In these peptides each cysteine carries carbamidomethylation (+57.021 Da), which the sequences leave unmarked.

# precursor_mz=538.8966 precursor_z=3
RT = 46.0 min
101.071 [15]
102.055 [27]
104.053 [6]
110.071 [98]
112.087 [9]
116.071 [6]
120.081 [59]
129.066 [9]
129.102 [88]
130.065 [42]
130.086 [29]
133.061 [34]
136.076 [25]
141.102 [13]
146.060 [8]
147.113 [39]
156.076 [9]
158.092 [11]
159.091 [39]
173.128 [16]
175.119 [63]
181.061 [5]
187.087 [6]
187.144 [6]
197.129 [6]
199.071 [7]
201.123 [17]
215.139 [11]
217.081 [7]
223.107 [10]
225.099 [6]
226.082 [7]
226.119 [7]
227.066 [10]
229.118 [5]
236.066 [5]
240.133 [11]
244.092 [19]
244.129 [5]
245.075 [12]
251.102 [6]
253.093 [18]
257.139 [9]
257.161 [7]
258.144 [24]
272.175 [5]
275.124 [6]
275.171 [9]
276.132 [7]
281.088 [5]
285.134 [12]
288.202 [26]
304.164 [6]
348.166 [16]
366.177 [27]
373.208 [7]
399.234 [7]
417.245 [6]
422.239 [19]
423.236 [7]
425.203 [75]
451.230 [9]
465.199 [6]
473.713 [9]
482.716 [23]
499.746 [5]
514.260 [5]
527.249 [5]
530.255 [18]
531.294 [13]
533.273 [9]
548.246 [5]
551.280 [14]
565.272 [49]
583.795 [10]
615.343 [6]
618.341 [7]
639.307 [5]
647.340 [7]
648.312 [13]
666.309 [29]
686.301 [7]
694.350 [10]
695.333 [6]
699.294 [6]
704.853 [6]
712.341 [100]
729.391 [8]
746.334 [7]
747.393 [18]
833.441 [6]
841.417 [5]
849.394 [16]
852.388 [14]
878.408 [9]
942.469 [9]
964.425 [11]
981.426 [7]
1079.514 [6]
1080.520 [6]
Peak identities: [(147.113, "y(1) +K"), (275.171, "y(2) +Q"), (422.239, "y(3) +F"), (551.280, "y(4) +E"), (666.309, "y(5) +D"), (852.388, "y(6) +W"), (981.426, "y(7) +E"), (686.301, "y(10) 2+ +M[Oxidation]DK"), (244.092, "b(2) +DQ"), (129.102, "y(1)-H2O"), (130.086, "y(1)-NH3"), (257.161, "y(2)-H2O"), (258.144, "y(2)-NH3"), (533.273, "y(4)-H2O"), (226.082, "b(2)-H2O"), (227.066, "b(2)-NH3"), (699.294, "b(6)-CH4SO"), (101.071, "Imm-Q"), (102.055, "Imm-E"), (104.053, "Imm-M"), (120.081, "Imm-F"), (159.091, "Imm-W")]
Sequences that fit: {"DQM[Oxidation]DKEWDEFQK": "confident"}
Modified residues: oxidation on M3; Elemental formula: C69H99N17O26S; Calculated mass: 1613.6668 Da; Precursor error: +0.7 ppm; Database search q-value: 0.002

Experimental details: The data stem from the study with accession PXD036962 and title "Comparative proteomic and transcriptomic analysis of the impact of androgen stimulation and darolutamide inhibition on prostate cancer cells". The sample is from Homo sapiens. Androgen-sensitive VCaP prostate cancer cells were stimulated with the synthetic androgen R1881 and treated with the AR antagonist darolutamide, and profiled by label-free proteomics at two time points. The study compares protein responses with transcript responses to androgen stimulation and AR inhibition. Recorded for this sample: strain: VCaP; material: prostate cancer cell line. Proteolysis: trypsin. Measured on Q Exactive Plus (HCD).